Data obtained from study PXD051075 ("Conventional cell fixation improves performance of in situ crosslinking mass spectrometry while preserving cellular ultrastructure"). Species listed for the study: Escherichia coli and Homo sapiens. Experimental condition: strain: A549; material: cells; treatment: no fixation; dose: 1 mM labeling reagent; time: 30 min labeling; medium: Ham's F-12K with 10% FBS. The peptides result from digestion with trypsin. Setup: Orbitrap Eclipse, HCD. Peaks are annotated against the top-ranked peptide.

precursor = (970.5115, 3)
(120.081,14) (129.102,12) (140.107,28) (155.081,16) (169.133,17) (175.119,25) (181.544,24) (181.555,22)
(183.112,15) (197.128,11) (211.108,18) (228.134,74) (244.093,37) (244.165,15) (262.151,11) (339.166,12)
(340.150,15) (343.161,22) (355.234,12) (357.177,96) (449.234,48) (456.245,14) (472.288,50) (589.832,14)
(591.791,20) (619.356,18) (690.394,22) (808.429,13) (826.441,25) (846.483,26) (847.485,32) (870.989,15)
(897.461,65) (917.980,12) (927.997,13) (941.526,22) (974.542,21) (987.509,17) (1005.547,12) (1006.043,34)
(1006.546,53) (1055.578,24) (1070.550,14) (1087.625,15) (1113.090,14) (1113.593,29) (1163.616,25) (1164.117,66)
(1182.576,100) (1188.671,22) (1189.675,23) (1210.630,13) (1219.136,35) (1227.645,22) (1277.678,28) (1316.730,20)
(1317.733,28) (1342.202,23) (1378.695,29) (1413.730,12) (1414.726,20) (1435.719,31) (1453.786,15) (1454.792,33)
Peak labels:
| m/z | ion |
|---|---|
| 175.12 | y1 |
| 262.15 | y2 |
| 472.29 | y4 |
| 619.36 | y5 |
| 690.39 | y6 |
| 846.48 | y8 |
| 974.54 | y9 |
| 1087.63 | y10 |
| 1188.67 | y11 |
| 1316.73 | y12 |
| 1453.79 | y13 |
| 928.00 | y16^2 |
| 1006.04 | y18^2 |
| 1055.58 | y19^2 |
| 1113.09 | y20^2 |
| 1163.62 | y21^2 |
| 1227.65 | y22^2 |
| 228.13 | b2 |
| 357.18 | b3 |
| 456.25 | b4 |
| 1219.14 | y22-NH3^2 |
| 211.11 | b2-NH3 |
| 339.17 | b3-H2O |
| 340.15 | b3-NH3 |
| 343.16 | internal-NEV |
| 120.08 | imm(F) |
| 1006.55 | y18^2+i |
| 1113.59 | y20^2+i |
| 1164.12 | y21^2+i |
| 1189.68 | y11+i |
| 1317.73 | y12+i |
Candidate: INEVQTDVGVDTK[Carbamidomethyl]HQTLQGVAFPISR
Confidence in the match: 60%
Could also be: INEVQTDVGVD[Carbamidomethyl]TKHQTLQGVAFPISR [10%]
Neutral mass: 2908.513 Da